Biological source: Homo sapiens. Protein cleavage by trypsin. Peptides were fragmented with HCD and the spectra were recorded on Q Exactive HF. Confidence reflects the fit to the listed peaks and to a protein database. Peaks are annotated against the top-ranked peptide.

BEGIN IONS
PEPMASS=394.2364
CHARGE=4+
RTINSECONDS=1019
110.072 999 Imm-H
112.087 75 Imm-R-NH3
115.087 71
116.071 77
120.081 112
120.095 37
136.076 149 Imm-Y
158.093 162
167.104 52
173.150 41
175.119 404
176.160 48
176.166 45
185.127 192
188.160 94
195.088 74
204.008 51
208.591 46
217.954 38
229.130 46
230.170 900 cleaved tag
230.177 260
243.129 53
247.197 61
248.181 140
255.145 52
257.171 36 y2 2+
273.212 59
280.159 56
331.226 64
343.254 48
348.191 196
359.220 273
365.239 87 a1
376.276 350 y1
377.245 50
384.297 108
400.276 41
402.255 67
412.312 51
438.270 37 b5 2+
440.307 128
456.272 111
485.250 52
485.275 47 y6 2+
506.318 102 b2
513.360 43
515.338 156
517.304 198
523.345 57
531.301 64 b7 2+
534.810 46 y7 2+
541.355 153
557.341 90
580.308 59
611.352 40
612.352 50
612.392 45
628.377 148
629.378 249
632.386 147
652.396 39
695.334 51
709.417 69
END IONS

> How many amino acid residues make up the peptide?
9 residues in total.

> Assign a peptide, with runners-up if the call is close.
[+229.1629]-YIVNRGEHK[+229.1629] (0.98)

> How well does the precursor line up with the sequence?
m/z (calc) = 394.2358; error = +1.5 ppm.

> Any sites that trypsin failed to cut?
Missed cleavage count: 1; located after R5.